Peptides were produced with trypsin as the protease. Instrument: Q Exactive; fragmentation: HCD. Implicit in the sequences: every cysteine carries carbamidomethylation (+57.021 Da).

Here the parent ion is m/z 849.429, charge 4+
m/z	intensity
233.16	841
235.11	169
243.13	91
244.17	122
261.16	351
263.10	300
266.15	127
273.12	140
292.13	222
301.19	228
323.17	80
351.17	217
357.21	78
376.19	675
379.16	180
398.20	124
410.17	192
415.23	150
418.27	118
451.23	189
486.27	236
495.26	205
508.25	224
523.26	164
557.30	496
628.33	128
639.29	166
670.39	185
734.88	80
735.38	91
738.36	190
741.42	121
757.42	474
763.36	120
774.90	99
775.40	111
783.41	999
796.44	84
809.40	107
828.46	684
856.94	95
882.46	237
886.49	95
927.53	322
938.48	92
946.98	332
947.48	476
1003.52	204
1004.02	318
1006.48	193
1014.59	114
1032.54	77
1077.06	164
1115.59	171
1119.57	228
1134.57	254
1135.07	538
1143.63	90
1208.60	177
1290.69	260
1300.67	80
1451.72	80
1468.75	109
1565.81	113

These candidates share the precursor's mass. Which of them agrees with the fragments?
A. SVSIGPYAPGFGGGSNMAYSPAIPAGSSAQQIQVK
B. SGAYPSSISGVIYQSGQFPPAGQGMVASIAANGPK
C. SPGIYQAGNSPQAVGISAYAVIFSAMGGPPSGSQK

Result: B, SGAYPSSISGVIYQSGQFPPAGQGMVASIAANGPK. b and y ion matches: 2 for A, 20 for B and 0 for C.

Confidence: 0.99
Assignments:
mz,ion
244.17,y2
301.19,y3
415.23,y4
486.27,y5
557.30,y6
670.39,y7
757.42,y8
828.46,y9
927.53,y10
1115.59,y12
1300.67,y14
1468.75,y16
734.88,y16(2+)
1565.81,y17
783.41,y17(2+)
856.94,y18(2+)
379.16,b4
763.36,b8
1006.48,b11
1119.57,b12
398.20,y4-NH3
1451.72,y16-NH3
774.90,y17-NH3(2+)
351.17,a4
266.15,internal PPA
273.12,internal QSG
292.13,internal GAY
323.17,internal PPAG
357.21,internal ISGV
451.23,internal PPAGQ
508.25,internal PPAGQG
735.38,y16(2+)+i
775.40,y17-NH3(2+)+i